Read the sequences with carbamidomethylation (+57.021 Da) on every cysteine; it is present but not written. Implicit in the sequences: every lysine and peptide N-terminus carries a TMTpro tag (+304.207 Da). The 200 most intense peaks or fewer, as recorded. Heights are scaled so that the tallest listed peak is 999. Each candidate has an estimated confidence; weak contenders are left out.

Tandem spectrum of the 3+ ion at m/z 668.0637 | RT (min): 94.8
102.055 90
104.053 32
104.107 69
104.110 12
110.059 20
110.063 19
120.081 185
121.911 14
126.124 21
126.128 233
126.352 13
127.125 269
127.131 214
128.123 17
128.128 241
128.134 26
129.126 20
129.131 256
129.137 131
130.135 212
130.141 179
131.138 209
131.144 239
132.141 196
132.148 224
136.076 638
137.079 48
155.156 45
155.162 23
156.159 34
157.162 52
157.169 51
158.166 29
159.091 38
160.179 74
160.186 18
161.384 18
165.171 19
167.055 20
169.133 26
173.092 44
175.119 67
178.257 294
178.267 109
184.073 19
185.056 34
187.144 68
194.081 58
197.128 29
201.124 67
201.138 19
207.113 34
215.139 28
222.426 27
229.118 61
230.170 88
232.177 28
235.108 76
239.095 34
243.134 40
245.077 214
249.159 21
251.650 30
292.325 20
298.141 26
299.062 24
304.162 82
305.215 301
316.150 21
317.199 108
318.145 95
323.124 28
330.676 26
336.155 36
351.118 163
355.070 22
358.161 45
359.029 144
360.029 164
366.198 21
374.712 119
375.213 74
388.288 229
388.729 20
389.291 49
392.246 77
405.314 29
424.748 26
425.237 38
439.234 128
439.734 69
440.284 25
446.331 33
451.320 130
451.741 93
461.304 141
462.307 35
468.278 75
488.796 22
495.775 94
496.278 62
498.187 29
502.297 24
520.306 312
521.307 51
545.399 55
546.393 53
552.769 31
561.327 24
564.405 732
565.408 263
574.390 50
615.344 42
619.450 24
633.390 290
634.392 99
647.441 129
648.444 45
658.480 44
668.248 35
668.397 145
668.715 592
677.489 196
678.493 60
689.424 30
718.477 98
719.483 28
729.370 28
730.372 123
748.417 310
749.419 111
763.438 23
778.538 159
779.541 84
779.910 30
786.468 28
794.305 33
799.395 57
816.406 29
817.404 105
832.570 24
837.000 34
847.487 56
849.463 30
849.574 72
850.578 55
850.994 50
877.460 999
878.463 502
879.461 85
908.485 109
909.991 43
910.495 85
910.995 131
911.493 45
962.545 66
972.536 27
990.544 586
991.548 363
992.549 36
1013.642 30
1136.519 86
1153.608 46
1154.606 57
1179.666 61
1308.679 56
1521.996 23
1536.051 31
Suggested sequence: SQIDELYATIKI
Certainty: 99%
Close rivals: nothing close
Modifications: only the fixed ones
Molecular formula: C79[13C]14H154N16[15N]4O27
Precursor error: +2.5 ppm
Share of listed intensity explained: 62%
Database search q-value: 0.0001
From protein: Long-chain-fatty-acid--CoA ligase 1 (Acsl1, P41216)
Organism: Mus musculus
Measured neutral mass: 2001.169 Da
Order not shown by the fragments: K11-I12
Annotated peaks: 564.405: y2; 677.489: y3; 778.538: y4; 849.574: y5; 392.246: b1; 520.306: b2; 633.390: b3; 748.417: b4; 877.460: b5; 990.544: b6; 1153.608: b7; 546.393: y2-H2O; 502.297: b2-H2O; 972.536: b6-H2O; 849.463: a5; 962.545: a6; 173.092: AT internal; 187.144: TI-CO internal; 197.128: TI-H2O internal; 201.124: ID-CO internal; 207.113: YA-CO internal; 215.139: TI internal; 229.118: ID internal; 235.108: YA internal; 243.134: EL internal; 245.077: DE internal; 318.145: YAT-H2O internal; 336.155: YAT internal; 358.161: IDE internal; 647.441: TIK internal; 718.477: ATIK internal; 102.055: immonium E; 136.076: immonium Y; 305.215: cleaved tag; 126.124: tag reporter; 126.128: tag reporter; 127.125: tag reporter; 127.131: tag reporter; 128.123: tag reporter; 128.128: tag reporter; 128.134: tag reporter; 129.126: tag reporter; 129.131: tag reporter; 129.137: tag reporter; 130.135: tag reporter; 130.141: tag reporter; 131.138: tag reporter; 131.144: tag reporter; 132.141: tag reporter; 132.148: tag reporter; 137.079: immonium Y isotope; 521.307: b2 isotope; 565.408: y2 isotope; 634.392: b3 isotope; 648.444: TIK internal isotope; 678.493: y3 isotope; 719.483: ATIK internal isotope; 749.419: b4 isotope; 779.541: y4 isotope; 850.578: y5 isotope; 878.463: b5 isotope; 879.461: b5 2nd isotope; 991.548: b6 isotope; 992.549: b6 2nd isotope; 1154.606: b7 isotope

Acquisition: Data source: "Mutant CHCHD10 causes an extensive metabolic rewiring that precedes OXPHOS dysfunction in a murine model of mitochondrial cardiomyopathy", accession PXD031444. The sample is from Mus musculus. Conditions of this sample: material: heart. Digested with trypsin. Spectra from Orbitrap Fusion Lumos, fragmentation method HCD.